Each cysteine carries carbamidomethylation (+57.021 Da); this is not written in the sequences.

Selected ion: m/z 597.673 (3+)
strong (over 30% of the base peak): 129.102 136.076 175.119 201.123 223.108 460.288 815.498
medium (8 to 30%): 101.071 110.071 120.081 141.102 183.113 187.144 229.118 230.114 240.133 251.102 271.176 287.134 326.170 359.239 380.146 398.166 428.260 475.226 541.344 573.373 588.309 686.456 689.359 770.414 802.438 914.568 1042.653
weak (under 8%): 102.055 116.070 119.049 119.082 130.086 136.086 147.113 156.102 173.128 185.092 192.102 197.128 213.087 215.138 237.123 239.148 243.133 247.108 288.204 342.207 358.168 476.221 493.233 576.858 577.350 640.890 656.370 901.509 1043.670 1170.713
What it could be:
#1 DLYTQQKVEILTALR [high]
Theoretical neutral mass: 1789.9938 Da
Explained intensity: 54%
Precursor neutral mass: 1789.997 Da
Residues whose order the peaks leave open: D1-L2, Y3-T4
Annotated peaks:
- y1, 175.119
- y2, 288.204
- y3, 359.239
- y4, 460.288
- y5, 573.373
- y6, 686.456
- y7, 815.498
- y8, 914.568
- y9, 1042.653
- y10, 1170.713
- b2, 229.118
- b4, 493.233
- y2-NH3, 271.176
- y10-H2O++, 576.858
- y10-NH3++, 577.350
- y11-H2O++, 640.890
- a2, 201.123
- LT-CO internal, 187.144
- LT-H2O internal, 197.128
- LT internal, 215.138
- TQ internal, 230.114
- EI internal, 243.133
- Imm-Q, 101.071
- Imm-E, 102.055
- Imm-Y, 136.076

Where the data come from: The analysed material came from Homo sapiens. Sample details: strain: ZR-75-1; material: cultured breast cancer cells; health: breast carcinoma cell line; method: label-free LC-MS/MS, Q Exactive. Cleavage enzyme: trypsin. The spectra were recorded with HCD fragmentation.